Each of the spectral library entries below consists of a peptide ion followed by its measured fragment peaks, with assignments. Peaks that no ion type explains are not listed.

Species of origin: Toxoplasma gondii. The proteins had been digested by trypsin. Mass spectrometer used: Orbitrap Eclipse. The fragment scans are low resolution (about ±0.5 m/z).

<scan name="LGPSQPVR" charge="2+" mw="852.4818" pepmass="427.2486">
<peak_mz>72.1 143.1 157.1 171.1 175.1 256.3 274.2 337.2 342.4 371.2 372.3 482.3 499.3 500.3 568.3 569.4 586.4 587.4 683.5 684.5 723.4 740.5 741.5</peak_mz>
<int>0.047 0.126 0.144 0.167 0.242 0.186 0.040 0.033 0.937 1.000 0.308 0.100 0.331 0.119 0.090 0.104 0.892 0.299 0.475 0.141 0.065 0.637 0.298</int>
<label>"immonium V" "a2" "y1-H2O" "b2" "y1" "y2-H2O" "y2" "b4-H2O" "y6(2+)" "y3" "y3 iso1" "y4-NH3" "y4" "y4 iso1" "y5-H2O" "y5-NH3" "y5" "y5 iso1" "y6" "y6 iso1" "y7-NH3" "y7" "y7 iso1"</label>
</scan>
Confidence: 0.99

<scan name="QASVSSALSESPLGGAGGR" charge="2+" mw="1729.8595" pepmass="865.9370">
<peak_mz>172.1 175.1 200.1 269.2 287.2 368.2 386.2 417.2 455.2 456.2 474.3 542.4 613.4 684.4 685.5 726.5 771.5 772.5 814.4 857.2 882.5 900.5 901.6 987.6 988.6 1100.7 1101.8 1171.7 1172.7 1258.8 1259.8 1345.8 1346.8 1444.9 1445.9 1531.9 1532.9</peak_mz>
<int>0.121 0.079 0.314 0.212 0.164 0.126 0.099 0.117 0.075 0.167 0.192 0.122 0.149 0.542 0.163 0.082 0.520 0.123 0.139 0.768 0.091 0.316 0.133 1.000 0.360 0.451 0.286 0.263 0.181 0.361 0.153 0.656 0.352 0.116 0.093 0.152 0.096</int>
<label>"a2" "y1" "b2" "b3-H2O" "b3" "b4-H2O" "b4" "y5" "b5-H2O" "b5-NH3" "y6" "b6-H2O" "b7-H2O" "y8" "y8 iso1" "b8-H2O" "y9" "y9 iso1" "b9-NH3" "parent-H2O(2+)" "y10-H2O" "y10" "y10 iso1" "y11" "y11 iso1" "y12" "y12 iso1" "y13" "y13 iso1" "y14" "y14 iso1" "y15" "y15 iso1" "y16" "y16 iso1" "y17" "y17 iso1"</label>
</scan>
Confidence: 0.99

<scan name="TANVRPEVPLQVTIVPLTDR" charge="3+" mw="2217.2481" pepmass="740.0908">
<peak_mz>175.1 391.2 434.3 483.0 504.4 539.3 601.4 602.4 603.7 652.8 676.5 682.5 694.5 700.5 703.6 796.5 813.6 814.6 867.7 868.6 914.6 915.6 1013.7 1077.7 1205.9</peak_mz>
<int>0.273 0.147 0.154 0.327 0.162 0.172 0.791 0.322 0.422 0.321 0.712 0.161 0.438 0.418 0.370 0.158 0.500 0.199 1.000 0.414 0.733 0.320 0.210 0.250 0.301</int>
<label>"y1" "y3" "b8(2+)" "b9(2+)" "y4" "b10(2+)" "y5" "y5 iso1" "b11(2+)" "b12(2+)" "y12(2+)" "y6-H2O" "b13-H2O(2+)" "y6" "b13(2+)" "y7-NH3" "y7" "y7 iso1" "b8" "b8 iso1" "y8" "y8 iso1" "y9" "b10" "b11"</label>
</scan>
Confidence: 0.99

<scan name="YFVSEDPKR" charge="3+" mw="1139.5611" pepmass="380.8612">
<peak_mz>120.1 136.1 157.2 175.2 200.8 283.2 303.2 311.2 362.2 366.3 400.3 401.3 515.3 644.5 731.5 732.4</peak_mz>
<int>0.405 1.000 0.085 0.292 0.267 0.195 0.182 0.091 0.103 0.157 0.408 0.122 0.120 0.065 0.237 0.088</int>
<label>"immonium F" "immonium Y" "y1-H2O" "y1" "y3(2+)" "a2" "y2" "b2" "b6-H2O(2+)" "y6(2+)" "y3" "y3 iso1" "y4" "y5" "y6" "y6 iso1"</label>
</scan>
Confidence: 0.99

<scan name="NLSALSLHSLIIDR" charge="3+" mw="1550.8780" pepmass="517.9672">
<peak_mz>110.1 175.1 200.1 211.1 228.1 272.2 403.3 427.4 482.2 527.5 584.0 619.4 629.5 663.1 716.5 717.5 719.6 853.6 854.6 966.6 1053.7 1054.7</peak_mz>
<int>0.186 0.304 0.912 0.108 0.263 0.130 0.190 0.318 0.324 0.291 0.360 0.226 0.126 1.000 0.580 0.205 0.158 0.515 0.165 0.092 0.231 0.109</int>
<label>"immonium H" "y1" "a2" "b2-NH3" "b2" "y2-H2O" "y3" "y7(2+)" "b5-NH3" "y9(2+)" "y10(2+)" "y11(2+)" "y5" "y12(2+)" "y6" "y6 iso1" "y13(2+)" "y7" "y7 iso1" "y8" "y9" "y9 iso1"</label>
</scan>
Confidence: 0.99

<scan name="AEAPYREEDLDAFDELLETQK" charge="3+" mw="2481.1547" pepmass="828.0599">
<peak_mz>120.1 147.1 173.1 183.2 201.1 272.2 275.1 376.3 377.2 505.3 506.3 531.4 618.4 619.4 636.5 645.5 731.5 732.4 860.5 946.5 947.7 975.6 976.7 1061.6 1062.5 1122.7 1123.8 1141.8 1174.7 1193.7 1194.8 1289.7 1290.7 1360.8 1361.7</peak_mz>
<int>0.650 0.191 0.596 0.155 0.829 0.340 0.143 0.528 0.166 0.730 0.171 0.167 0.731 0.214 0.132 0.443 0.530 0.242 0.407 0.582 0.291 1.000 0.657 0.528 0.195 0.531 0.352 0.434 0.267 0.341 0.282 0.487 0.364 0.348 0.335</int>
<label>"immonium F" "y1" "a2" "b2-H2O" "b2" "b3" "y2" "y3" "y3 iso1" "y4" "y4 iso1" "b9(2+)" "y5" "y5 iso1" "b11-H2O(2+)" "b11(2+)" "y6" "y6 iso1" "y7" "b8" "b8 iso1" "y8" "y8 iso1" "b9" "b9 iso1" "y9" "y9 iso1" "y19(2+)" "b10" "y10" "y10 iso1" "b11" "b11 iso1" "b12" "b12 iso1"</label>
</scan>
Confidence: 0.99